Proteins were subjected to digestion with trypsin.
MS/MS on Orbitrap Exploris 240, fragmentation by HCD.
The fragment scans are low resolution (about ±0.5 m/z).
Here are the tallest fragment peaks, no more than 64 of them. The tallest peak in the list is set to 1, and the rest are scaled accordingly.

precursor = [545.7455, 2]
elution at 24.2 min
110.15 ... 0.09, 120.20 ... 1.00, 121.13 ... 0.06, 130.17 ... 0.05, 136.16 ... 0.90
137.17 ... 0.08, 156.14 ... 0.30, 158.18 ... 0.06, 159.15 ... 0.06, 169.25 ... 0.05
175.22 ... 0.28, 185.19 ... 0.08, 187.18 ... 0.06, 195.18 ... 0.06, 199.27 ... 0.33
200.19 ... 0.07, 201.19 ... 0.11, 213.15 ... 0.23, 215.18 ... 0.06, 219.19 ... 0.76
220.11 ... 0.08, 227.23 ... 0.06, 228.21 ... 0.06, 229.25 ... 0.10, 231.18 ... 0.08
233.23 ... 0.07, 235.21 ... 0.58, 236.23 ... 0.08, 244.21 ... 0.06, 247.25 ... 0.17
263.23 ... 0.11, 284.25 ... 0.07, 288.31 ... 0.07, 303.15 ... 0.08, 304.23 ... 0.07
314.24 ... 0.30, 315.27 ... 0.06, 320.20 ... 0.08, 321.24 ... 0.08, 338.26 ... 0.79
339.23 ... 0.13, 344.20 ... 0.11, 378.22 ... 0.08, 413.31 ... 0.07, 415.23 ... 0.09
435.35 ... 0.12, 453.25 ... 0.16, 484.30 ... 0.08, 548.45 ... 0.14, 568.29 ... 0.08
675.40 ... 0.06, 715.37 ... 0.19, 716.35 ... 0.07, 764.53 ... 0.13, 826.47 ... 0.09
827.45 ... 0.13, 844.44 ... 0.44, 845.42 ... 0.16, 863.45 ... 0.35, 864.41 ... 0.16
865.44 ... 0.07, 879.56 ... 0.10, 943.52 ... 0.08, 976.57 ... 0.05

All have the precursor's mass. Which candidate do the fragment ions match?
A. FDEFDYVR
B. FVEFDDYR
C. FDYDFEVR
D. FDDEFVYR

Option: B; peptide: FVEFDDYR. Matched b and y ions per candidate: 3 for A, 9 for B, 3 for C and 5 for D.

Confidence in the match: high
Fragment matches: 136.16 -> immonium Y; 338.26 -> y2; 219.19 -> a2; 844.44 -> y6; 175.22 -> y1; 715.37 -> y5; 247.25 -> b2; 845.42 -> y6 isotope; 453.25 -> y3; 827.45 -> y6-NH3; 435.35 -> y3-H2O; 229.25 -> b2-H2O; 826.47 -> y6-H2O; 320.20 -> y2-H2O; 943.52 -> y7; 568.29 -> y4; 716.35 -> y5 isotope; 158.18 -> y1-NH3